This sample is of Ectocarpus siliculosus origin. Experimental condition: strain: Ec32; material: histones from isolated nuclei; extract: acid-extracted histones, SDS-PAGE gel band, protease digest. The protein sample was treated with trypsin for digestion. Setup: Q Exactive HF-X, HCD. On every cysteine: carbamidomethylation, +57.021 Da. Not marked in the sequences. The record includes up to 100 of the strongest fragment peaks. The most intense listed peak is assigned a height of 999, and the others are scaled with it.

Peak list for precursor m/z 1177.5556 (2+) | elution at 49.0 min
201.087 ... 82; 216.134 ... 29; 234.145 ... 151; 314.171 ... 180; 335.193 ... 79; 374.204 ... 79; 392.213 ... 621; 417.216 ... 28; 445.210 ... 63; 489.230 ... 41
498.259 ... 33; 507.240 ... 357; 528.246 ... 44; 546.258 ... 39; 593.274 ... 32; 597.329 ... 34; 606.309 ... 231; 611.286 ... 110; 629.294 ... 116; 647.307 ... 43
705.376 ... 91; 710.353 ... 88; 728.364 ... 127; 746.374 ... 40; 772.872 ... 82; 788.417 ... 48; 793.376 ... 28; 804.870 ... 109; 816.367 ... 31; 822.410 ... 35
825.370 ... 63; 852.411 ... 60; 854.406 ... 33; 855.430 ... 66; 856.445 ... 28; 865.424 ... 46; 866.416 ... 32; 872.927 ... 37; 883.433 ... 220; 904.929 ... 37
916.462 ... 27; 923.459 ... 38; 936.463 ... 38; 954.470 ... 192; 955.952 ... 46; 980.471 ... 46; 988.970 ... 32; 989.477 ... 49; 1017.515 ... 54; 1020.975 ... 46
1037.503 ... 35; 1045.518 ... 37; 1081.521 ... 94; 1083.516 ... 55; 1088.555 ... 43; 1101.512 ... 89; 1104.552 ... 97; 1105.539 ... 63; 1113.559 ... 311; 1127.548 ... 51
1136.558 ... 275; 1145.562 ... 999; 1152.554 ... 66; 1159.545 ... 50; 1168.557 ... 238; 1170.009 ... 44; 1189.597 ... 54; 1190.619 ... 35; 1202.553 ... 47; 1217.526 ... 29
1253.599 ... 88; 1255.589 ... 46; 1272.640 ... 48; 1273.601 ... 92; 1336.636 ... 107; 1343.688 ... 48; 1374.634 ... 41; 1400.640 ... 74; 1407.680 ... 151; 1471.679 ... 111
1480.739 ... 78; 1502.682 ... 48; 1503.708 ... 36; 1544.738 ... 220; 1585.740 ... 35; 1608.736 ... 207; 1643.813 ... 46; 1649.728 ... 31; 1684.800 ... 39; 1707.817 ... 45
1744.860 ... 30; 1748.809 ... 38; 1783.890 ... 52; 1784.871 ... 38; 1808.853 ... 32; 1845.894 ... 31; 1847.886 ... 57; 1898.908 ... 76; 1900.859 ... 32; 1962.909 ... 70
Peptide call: EALMTTVHAM[Oxidation]TATQM[Oxidation]VVDGTSK (99%)
Chemical formula: C96H164N26O36S3 | Calculated mass: 2353.0964 Da | Matched intensity: 77% | Residues the ladder does not order: E1-A2, S21-K22
Explained peaks: 234.145 (y2) | 335.193 (y3) | 392.213 (y4) | 507.240 (y5) | 606.309 (y6) | 705.376 (y7) | 852.411 (y8) | 980.471 (y9) | 1081.521 (y10) | 1152.554 (y11) | 1253.599 (y12) | 1400.640 (y13) | 1471.679 (y14) | 1608.736 (y15) | 804.870 (y15^2) | 1707.817 (y16) | 854.406 (y16^2) | 1808.853 (y17) | 904.929 (y17^2) | 1020.975 (y19^2) | 201.087 (b2) | 314.171 (b3) | 445.210 (b4) | 546.258 (b5) | 647.307 (b6) | 746.374 (b7) | 883.433 (b8) | 954.470 (b9) | 1101.512 (b10) | 1202.553 (b11) | 1273.601 (b12) | 1374.634 (b13) | 1649.728 (b15) | 825.370 (b15^2) | 1748.809 (b16) | 1962.909 (b18) | 216.134 (y2-18) | 374.204 (y4-18) | 489.230 (y5-18) | 788.417 (y8-64) | 1017.515 (y10-64) | 1088.555 (y11-64) | 1189.597 (y12-64) | 1336.636 (y13-64) | 1407.680 (y14-64) | 1544.738 (y15-64) | 772.872 (y15-64^2) | 1643.813 (y16-64) | 822.410 (y16-64^2) | 1744.860 (y17-64) | 872.927 (y17-64^2) | 1845.894 (y18-64) | 988.970 (y19-64^2) | 528.246 (b5-18) | 629.294 (b6-18) | 728.364 (b7-18) | 865.424 (b8-18) | 936.463 (b9-18) | 1037.503 (b10-64) | 1255.589 (b12-18) | 1585.740 (b15-64) | 816.367 (b15-18^2) | 1684.800 (b16-64) | 1898.908 (b18-64) | 417.216 (a4) | 1145.562 (precursor-64^2) | 1168.557 (precursor-18^2) | 989.477 (y19-64^2 isotope)